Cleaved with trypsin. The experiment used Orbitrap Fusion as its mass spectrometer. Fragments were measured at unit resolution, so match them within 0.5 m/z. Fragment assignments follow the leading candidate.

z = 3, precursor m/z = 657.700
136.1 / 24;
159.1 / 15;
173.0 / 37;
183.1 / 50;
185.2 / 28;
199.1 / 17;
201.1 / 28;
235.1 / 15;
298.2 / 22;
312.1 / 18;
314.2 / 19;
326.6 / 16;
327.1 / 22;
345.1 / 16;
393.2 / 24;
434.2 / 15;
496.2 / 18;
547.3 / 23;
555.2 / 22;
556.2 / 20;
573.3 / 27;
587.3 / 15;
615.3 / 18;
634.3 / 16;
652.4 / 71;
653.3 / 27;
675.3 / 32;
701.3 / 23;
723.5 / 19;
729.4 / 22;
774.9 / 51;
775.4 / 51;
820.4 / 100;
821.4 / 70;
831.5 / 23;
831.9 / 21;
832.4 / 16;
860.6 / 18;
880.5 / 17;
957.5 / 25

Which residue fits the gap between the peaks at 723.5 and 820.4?
The spacing comes out at 96.9. That corresponds to proline (P), residue mass 97.1.

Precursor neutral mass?
1970.078 Da [(m/z − 1.00728) × 3].

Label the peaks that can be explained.
136.1 -> immonium Y | 159.1 -> immonium W | 185.2 -> a2 | 326.6 -> y5(2+) | 555.2 -> y4 | 587.3 -> y15(3+) | 634.3 -> y5-H2O | 652.4 -> y5 | 653.3 -> y5 iso1 | 675.3 -> y11(2+) | 723.5 -> y6 | 774.9 -> y13(2+) | 820.4 -> y7 | 831.5 -> y14(2+) | 957.5 -> y8

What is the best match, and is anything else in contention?
IVPISILYDHPAPPPWR - high

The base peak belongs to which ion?
m/z 820.4 represents y7, namely the last 7 residues (PAPPPWR), charge 1+.

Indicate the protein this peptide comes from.
Phospholipid/glycerol acyltransferase (Tery_2597, Q111N0), residues 173 to 189.